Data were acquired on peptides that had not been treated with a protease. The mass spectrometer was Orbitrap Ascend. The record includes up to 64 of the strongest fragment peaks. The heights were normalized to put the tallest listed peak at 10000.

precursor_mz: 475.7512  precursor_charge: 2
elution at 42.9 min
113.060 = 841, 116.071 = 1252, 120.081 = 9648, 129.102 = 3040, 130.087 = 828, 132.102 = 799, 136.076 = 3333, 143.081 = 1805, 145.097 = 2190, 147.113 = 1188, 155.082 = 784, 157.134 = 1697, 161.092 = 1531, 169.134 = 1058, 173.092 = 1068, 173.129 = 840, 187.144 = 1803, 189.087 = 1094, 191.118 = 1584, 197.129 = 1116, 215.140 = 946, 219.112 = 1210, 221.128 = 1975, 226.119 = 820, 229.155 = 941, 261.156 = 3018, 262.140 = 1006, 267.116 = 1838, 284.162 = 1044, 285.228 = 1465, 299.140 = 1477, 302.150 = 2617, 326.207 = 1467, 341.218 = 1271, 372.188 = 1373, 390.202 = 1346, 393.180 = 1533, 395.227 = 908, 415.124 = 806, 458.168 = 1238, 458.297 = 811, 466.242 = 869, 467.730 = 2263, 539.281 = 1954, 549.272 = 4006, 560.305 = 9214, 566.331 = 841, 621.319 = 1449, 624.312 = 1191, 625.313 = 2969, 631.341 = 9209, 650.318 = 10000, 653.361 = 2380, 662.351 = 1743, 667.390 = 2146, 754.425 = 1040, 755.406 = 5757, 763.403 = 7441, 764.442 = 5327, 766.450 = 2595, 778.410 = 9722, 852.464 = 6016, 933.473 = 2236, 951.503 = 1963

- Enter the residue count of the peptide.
  Length: 9 residues.

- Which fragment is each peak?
  y1 = 147.113 | y2 = 261.156 | y3 = 390.202 | y5 = 560.305 | y6 = 631.341 | y7 = 778.410 | b2 = 173.092 | y1-H2O = 129.102 | y1-NH3 = 130.087 | y3-H2O = 372.188 | b2-H2O = 155.082 | b3-H2O = 302.150 | a2 = 145.097 | imm. F = 120.081

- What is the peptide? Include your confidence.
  {"ATFAGIENK": 0.99}
Probable co-eluting peptide: STITGVMDK (2+, m/z 476.25): b2 = 189.087 | y2 = 262.140 | y3 = 393.180 | y5 = 549.272 | y6 = 650.318 | y7 = 763.403